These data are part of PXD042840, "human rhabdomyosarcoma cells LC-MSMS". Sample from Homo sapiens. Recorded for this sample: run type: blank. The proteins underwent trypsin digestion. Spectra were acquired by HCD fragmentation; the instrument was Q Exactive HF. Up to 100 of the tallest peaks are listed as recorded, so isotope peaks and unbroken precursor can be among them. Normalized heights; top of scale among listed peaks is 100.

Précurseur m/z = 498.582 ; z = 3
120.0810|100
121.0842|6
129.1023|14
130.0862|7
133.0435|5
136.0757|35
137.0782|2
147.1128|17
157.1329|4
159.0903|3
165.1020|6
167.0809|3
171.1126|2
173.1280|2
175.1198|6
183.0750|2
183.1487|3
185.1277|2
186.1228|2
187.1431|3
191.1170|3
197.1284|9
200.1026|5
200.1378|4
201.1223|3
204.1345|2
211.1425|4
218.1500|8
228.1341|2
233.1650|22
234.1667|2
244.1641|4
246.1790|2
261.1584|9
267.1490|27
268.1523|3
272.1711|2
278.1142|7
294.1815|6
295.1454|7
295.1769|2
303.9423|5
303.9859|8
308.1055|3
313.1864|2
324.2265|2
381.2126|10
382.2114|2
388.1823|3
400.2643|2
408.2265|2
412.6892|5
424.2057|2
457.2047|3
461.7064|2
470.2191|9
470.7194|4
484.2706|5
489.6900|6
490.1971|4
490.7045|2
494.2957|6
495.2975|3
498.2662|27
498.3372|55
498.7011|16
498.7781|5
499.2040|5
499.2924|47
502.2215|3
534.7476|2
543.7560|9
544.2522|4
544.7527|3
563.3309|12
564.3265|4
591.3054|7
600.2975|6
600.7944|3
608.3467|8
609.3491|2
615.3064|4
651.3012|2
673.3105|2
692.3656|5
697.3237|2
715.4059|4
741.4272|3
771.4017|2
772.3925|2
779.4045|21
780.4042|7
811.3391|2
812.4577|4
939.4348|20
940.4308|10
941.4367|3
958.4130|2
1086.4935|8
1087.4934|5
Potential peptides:
- FFLFC[Carbamidomethyl]SEYRPK: 99%
Matched intensity: 51% | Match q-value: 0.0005
Explained peaks:
- 147.11: y1
- 244.16: y2
- 400.26: y3
- 563.33: y4
- 692.37: y5
- 779.40: y6
- 939.43: y7
- 470.22: y7^2
- 1086.49: y8
- 543.76: y8^2
- 600.30: y9^2
- 295.15: b2
- 408.23: b3
- 129.10: y1-H2O
- 130.09: y1-NH3
- 461.71: y7-NH3^2
- 534.75: y8-H2O^2
- 697.32: b5-H2O
- 267.15: a2
- 233.17: int FL-CO
- 261.16: int FL
- 308.11: int FC[Carbamidomethyl]
- 120.08: F immonium
- 133.04: C(cam) immonium
- 136.08: Y immonium
- 121.08: F immonium iso1
- 137.08: Y immonium iso1
- 234.17: int FL-CO iso1
- 268.15: a2 iso1
- 470.72: y7^2 iso1
- 600.79: y9^2 iso1
- 780.40: y6 iso1
- 940.43: y7 iso1
- 941.44: y7 iso2
- 1087.49: y8 iso1